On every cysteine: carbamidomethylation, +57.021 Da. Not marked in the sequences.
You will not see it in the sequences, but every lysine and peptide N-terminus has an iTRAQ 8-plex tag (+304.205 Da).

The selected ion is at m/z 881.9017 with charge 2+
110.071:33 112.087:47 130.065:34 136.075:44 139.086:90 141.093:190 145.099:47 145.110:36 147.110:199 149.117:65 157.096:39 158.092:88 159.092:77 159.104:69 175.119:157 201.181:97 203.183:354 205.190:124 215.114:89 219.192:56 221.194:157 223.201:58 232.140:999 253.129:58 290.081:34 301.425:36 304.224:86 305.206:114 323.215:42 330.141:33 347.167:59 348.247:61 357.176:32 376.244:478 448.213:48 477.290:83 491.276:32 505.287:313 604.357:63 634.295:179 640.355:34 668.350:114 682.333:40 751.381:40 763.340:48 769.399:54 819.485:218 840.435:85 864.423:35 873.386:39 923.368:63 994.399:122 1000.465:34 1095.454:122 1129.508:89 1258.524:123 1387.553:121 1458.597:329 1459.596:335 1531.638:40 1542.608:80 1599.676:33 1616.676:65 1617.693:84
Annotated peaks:
- 175.12: y1
- 232.14: y2
- 347.17: y3
- 448.21: y4
- 634.30: y5
- 763.34: y6
- 923.37: y7
- 994.40: y8
- 1095.45: y9
- 1258.52: y10
- 1387.55: y11
- 376.24: b1
- 505.29: b2
- 668.35: b3
- 769.40: b4
- 840.44: b5
- 1000.47: b6
- 1129.51: b7
- 1531.64: b10
- 158.09: y1-NH3
- 215.11: y2-NH3
- 330.14: y3-NH3
- 751.38: b4-H2O
- 477.29: a2
- 640.36: a3
- 873.39: precursor-NH3(2+)
- 290.08: internal CE
- 112.09: Imm-R-NH3
- 136.08: Imm-Y
- 159.09: Imm-W
Suggested sequence: AEYTACEWTDGR (99%)
PTMs: only the fixed ones | Bonds covered: 11 of 11 | Precursor neutral mass: 1761.789 Da | Cleavage: one end was not made by the enzyme | Order not shown by the fragments: none

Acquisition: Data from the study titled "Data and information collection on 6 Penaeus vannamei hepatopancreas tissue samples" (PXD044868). The sample comes from Penaeus vannamei. Experimental condition: material: hepatopancreas; treatment: white spot syndrome virus infection; time: 12 h post infection. The proteins had been digested by trypsin. The peptides were measured on Q Exactive HF.